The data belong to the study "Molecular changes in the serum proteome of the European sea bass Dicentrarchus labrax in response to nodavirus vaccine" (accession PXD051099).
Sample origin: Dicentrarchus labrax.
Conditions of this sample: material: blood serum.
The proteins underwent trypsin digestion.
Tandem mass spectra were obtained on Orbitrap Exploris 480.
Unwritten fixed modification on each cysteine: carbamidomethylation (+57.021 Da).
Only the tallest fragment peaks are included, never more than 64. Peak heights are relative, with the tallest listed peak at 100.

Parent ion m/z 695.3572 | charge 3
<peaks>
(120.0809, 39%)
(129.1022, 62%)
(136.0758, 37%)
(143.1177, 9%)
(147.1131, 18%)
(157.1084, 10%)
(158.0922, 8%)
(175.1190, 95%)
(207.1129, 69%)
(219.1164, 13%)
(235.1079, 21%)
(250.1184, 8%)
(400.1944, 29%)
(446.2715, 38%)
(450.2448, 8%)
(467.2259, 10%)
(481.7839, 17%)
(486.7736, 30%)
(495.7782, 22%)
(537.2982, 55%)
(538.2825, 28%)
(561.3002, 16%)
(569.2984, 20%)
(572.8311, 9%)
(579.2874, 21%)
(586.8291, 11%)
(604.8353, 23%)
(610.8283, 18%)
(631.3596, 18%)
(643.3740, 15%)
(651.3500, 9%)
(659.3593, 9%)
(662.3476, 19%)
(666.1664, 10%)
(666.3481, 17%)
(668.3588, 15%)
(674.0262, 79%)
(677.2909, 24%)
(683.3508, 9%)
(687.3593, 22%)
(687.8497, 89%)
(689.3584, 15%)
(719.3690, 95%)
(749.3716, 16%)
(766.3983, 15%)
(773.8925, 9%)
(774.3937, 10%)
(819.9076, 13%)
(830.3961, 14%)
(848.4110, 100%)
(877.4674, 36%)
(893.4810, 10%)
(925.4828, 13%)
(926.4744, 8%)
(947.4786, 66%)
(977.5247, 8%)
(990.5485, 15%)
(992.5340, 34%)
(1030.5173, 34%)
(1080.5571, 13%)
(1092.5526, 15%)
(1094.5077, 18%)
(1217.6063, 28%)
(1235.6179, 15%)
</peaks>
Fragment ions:
175.1190 y1 +R
446.2715 y4 +ATV
561.3002 y5 +D
662.3476 y6 +T
719.3690 y7 +G
848.4110 y8 +E
947.4786 y9 +V
1094.5077 y10 +M[Oxidation]
668.3588 y12^2 +KL
773.8925 y14^2 +PN
925.4828 y16^2 +FR
666.3481 y17^3 +F
235.1079 b2 +SF
538.2825 b4 +FR
749.3716 b6 +PN
877.4674 b7 +K
990.5485 b8 +L
495.7782 b8^2
569.2984 b9^2 +M[Oxidation]
683.3508 b11^2 +VE
819.9076 b14^2 +GTD
157.1084 y1-H2O
158.0922 y1-NH3
830.3961 y8-H2O
1030.5173 y10-CH4SO
893.4810 y16-CH4SO^2
486.7736 b8-H2O^2
207.1129 a2
674.0262 precursor-CH4SO^3
689.3584 precursor-H2O^3
120.0809 imm F
774.3937 y14^2 iso1
Potential peptides:
1. SFFRPNKLM[Oxidation]VEGTDATVR [99%]
Modified residues: oxidation on M9
Molecular formula: C91H146N26O28S
Monoisotopic mass: 2083.0521 Da
Explained intensity: 59%
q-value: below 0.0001
Order not shown by the fragments: F3-R4, P5-N6, A15-V17